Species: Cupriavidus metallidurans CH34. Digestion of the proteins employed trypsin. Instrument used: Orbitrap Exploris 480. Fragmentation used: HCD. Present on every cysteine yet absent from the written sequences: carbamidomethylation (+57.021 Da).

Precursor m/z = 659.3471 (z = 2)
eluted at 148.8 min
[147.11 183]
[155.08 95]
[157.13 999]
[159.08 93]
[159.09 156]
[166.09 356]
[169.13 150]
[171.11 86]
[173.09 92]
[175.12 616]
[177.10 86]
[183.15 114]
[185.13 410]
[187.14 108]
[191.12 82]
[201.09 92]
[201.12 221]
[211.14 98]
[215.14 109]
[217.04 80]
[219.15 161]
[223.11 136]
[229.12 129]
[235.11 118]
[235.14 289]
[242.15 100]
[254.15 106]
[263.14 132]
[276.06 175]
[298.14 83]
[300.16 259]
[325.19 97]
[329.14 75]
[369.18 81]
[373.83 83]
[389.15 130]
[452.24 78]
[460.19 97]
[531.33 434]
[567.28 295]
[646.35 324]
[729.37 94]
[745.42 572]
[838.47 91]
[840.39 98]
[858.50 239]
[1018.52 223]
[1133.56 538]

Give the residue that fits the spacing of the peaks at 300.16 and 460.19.
The gap is 160.03, which matches cysteine (C) with carbamidomethylation, residue mass 160.03.

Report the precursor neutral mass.
Taking the proton mass 1.00728 off the m/z and then multiplying by 2 gives 1316.680 Da.

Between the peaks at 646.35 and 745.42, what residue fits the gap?
The interval measures 99.07 and matches valine (V), residue mass 99.07.

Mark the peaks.
175.12 [y1+ +R], 531.33 [y4+ +KLD], 646.35 [y5+ +D], 745.42 [y6+ +V], 858.50 [y7+ +L], 1133.56 [y9+ +DC], 567.28 [y9++], 185.13 [b2+ +AI], 300.16 [b3+ +D], 460.19 [b4+ +C], 157.13 [a2+], 201.12 [int. ID-CO], 229.12 [int. ID], 276.06 [int. DC], 389.15 [int. IDC]

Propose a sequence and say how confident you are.
1. AIDCLVDKLDR [99%]

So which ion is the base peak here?
Identity of m/z 157.13: a2+ - the first 2 residues (AI), charge 1+, minus CO.

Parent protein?
Ribosome hibernation promoting factor (rpoX, Q1LRN8), residues 78 to 88.

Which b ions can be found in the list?
b2, b3 and b4.